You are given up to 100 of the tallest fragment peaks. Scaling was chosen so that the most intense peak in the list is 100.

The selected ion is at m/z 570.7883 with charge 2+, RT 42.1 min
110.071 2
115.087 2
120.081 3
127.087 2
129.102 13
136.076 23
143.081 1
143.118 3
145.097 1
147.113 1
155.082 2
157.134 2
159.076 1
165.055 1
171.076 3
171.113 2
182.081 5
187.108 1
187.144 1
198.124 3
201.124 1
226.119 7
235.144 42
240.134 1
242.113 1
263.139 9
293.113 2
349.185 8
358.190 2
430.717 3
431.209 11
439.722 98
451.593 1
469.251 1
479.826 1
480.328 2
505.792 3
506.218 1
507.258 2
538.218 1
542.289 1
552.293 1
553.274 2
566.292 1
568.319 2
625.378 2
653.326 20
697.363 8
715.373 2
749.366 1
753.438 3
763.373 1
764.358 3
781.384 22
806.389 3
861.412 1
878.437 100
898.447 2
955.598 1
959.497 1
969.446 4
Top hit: YVPQSRVEY (0.99)
Modifications: none
Chemical formula: C52H77N13O16
Monoisotopic mass: 1139.5611 Da
Mass error: +0.8 ppm
Matched intensity: 80%
Bond coverage: 5 of 8
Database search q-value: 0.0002
Observed mass: 1139.562 Da
Residues whose order the peaks leave open: Y1-V2, R6-E8
Interpreted peaks:
ion	m/z
immonium Y	136.076
y_1	182.081
int PQ-28	198.124
int PQ	226.119
a_2	235.144
b_2	263.139
y_2-18	293.113
y_7-18^2	430.717
y_7-17^2	431.209
y_7^2	439.722
int PQSR	469.251
y_4	566.292
int PQSRV	568.319
y_5	653.326
int PQSRVE	697.363
y_6-18	763.373
y_6-17	764.358
y_6	781.384
y_7-17	861.412
y_7	878.437
b_8	959.497

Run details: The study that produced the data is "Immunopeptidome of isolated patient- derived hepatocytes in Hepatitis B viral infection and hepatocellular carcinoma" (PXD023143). The sample was taken from Homo sapiens. Sample conditions: extract: HLA-I bound peptides (immunoprecipitation). Note that the peptides were measured with no protease digestion. Recorded with HCD fragmentation (instrument: Orbitrap Fusion Lumos).